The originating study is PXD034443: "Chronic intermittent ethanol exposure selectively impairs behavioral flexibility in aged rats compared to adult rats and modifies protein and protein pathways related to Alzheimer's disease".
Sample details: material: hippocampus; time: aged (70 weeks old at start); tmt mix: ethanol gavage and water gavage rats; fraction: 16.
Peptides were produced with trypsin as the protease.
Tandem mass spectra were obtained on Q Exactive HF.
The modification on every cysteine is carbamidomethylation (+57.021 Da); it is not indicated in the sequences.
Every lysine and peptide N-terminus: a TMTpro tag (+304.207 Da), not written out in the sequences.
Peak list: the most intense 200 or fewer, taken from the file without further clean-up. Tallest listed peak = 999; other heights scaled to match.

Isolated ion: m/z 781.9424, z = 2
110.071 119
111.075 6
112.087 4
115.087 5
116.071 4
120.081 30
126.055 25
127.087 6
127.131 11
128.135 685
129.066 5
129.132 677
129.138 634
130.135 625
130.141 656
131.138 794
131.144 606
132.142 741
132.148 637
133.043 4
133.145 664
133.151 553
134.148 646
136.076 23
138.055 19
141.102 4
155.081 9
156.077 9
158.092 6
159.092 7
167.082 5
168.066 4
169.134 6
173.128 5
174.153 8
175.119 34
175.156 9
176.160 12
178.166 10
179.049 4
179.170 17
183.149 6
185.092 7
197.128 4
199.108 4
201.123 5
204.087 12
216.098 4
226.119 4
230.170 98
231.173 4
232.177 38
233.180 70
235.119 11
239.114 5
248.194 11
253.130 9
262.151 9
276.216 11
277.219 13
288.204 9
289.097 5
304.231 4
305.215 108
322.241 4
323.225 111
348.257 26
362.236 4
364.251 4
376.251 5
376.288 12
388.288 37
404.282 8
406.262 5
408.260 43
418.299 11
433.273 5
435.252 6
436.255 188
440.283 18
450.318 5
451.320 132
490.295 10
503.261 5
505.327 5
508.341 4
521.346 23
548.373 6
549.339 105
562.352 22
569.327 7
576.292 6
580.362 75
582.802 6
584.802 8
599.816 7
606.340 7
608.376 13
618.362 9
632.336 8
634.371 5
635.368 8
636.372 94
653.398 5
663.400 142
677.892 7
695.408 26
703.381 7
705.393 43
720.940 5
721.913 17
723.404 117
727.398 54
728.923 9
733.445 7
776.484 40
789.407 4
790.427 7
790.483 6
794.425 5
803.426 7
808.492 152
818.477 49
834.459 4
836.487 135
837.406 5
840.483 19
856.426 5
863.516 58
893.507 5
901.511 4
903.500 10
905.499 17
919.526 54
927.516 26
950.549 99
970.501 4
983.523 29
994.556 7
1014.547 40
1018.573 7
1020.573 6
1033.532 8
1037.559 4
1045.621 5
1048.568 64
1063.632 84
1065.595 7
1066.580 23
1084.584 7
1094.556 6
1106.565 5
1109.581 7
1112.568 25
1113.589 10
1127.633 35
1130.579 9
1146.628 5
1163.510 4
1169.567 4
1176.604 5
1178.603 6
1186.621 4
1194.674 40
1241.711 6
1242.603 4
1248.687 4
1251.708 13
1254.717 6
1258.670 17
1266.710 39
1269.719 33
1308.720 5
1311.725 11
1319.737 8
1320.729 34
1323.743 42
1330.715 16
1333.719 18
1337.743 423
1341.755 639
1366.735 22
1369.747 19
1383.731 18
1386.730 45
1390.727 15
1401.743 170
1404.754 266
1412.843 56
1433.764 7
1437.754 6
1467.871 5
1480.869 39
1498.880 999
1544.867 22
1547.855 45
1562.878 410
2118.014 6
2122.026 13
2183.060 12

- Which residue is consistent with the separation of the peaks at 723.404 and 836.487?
  The spacing of 113.083 matches leucine or isoleucine (L/I), whose residue mass is 113.084.

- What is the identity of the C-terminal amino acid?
  K, that is, lysine.

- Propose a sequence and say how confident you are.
  MLSSIM(+15.99)EK
Estimated confidence: 99%
Could also be: -

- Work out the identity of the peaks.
  451.320,y1
580.362,y2
727.398,y3
840.483,y4
927.516,y5
1014.547,y6
1127.633,y7
436.255,b1
549.339,b2
636.372,b3
723.404,b4
836.487,b5
983.523,b6
1112.568,b7
562.352,y2-H2O
663.400,y3-CH4SO
776.484,y4-CH4SO
863.516,y5-CH4SO
950.549,y6-CH4SO
1063.632,y7-CH4SO
618.362,b3-H2O
705.393,b4-H2O
818.477,b5-H2O
919.526,b6-CH4SO
1048.568,b7-CH4SO
1094.556,b7-H2O
408.260,a1
521.346,a2
608.376,a3
695.408,a4
808.492,a5
1562.878,prec
305.215,whole tag
127.131,tag reporter
128.135,tag reporter
129.132,tag reporter
129.138,tag reporter
130.135,tag reporter
130.141,tag reporter
131.138,tag reporter
131.144,tag reporter
132.142,tag reporter
132.148,tag reporter
133.145,tag reporter
133.151,tag reporter
134.148,tag reporter